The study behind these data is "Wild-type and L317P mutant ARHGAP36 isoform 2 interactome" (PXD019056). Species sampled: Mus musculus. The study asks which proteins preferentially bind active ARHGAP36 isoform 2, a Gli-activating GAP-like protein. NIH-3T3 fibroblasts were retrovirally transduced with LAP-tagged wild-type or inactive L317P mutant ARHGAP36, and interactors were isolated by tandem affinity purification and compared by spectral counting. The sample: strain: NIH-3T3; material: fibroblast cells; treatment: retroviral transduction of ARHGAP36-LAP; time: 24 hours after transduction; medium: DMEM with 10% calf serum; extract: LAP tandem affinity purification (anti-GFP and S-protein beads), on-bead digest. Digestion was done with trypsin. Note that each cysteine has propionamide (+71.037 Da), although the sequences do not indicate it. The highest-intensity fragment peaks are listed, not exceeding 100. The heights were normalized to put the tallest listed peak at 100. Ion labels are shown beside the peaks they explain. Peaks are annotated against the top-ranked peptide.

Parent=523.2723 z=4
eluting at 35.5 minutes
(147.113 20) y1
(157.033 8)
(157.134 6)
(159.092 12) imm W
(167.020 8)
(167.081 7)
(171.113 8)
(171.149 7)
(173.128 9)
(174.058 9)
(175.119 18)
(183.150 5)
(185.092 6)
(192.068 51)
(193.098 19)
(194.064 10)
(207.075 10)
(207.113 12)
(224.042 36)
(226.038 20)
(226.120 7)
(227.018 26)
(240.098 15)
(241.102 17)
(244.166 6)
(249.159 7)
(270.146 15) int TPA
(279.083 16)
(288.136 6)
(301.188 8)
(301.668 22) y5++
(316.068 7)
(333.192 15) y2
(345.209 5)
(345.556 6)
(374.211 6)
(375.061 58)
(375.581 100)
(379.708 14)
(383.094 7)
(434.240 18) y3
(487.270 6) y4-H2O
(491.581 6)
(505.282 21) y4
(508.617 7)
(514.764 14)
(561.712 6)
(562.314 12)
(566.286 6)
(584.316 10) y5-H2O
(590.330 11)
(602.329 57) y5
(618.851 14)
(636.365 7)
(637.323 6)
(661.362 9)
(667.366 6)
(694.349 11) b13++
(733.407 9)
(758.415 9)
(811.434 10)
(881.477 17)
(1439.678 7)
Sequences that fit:
  [Gln->pyro-Glu]-QGLLDKHGKPTDNTPATWK (fairly high)
Formula: C93H144N26O29 | Theoretical neutral mass: 2089.0593 Da | Error: +0.4 ppm | Bond coverage: 6 of 18 | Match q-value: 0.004 | Order not shown by the fragments: Q1-N13